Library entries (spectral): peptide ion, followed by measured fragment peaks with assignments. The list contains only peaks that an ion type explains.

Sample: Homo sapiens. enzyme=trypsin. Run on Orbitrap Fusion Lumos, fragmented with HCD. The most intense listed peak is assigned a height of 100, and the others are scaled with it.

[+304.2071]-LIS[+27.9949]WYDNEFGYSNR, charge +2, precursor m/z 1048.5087
136.076=6 Imm-Y
159.091=6 Imm-W
175.118=13 y1
272.135=6 y2-NH3
305.213=16 tag ion
376.193=5 y3
390.302=23 a1
418.297=69 b1
503.386=5 a2
531.381=25 b2
596.276=7 y5
646.407=11 b3
726.318=6 y6-NH3
743.344=24 y6
969.401=7 y8-NH3
986.428=100 y8
995.547=8 b5
1039.503=5 precursor-H2O^2+
1039.996=9 precursor-NH3^2+
1101.454=11 y9
1110.574=16 b6
1264.516=10 y10
1353.659=7 b8
1450.595=13 y11
1500.720=5 b9
1547.606=5 y12-H2O
1565.620=24 y12
1678.703=21 y13
Reliability: 90%